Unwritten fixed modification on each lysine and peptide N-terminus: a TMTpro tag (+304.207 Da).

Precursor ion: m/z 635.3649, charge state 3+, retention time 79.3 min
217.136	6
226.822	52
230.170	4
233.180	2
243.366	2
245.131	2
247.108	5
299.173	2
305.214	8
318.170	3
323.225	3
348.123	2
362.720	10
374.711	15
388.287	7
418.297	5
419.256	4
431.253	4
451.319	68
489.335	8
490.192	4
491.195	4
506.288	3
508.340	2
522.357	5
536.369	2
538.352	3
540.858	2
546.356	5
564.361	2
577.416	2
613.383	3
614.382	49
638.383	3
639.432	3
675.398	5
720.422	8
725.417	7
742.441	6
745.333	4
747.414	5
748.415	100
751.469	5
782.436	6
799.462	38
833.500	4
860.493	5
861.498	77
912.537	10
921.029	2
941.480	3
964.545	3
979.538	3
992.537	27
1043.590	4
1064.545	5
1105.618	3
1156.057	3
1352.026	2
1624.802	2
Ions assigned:
217.136 → int. LM-CO
245.131 → int. LM
299.173 → int. LGQ
305.214 → cleaved tag
419.256 → b1
451.319 → y1
506.288 → b2
614.382 → y2
720.422 → a4
725.417 → y3-NH3
742.441 → y3
748.415 → b4
782.436 → y4-NH3
799.462 → y4
833.500 → a5
861.498 → b5
912.537 → y5
964.545 → a6
992.537 → b6
1043.590 → y6
1105.618 → b7
Potential peptides:
* NSELLMLGQYK 99%
Calculated monoisotopic mass: 1903.0734 Da
Share of listed intensity explained: 68%
Backbone bonds with an ion: 9 of 10
Residues whose order the peaks leave open: E3-L4

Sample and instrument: Digest: trypsin. Which instrument? Orbitrap Fusion Lumos.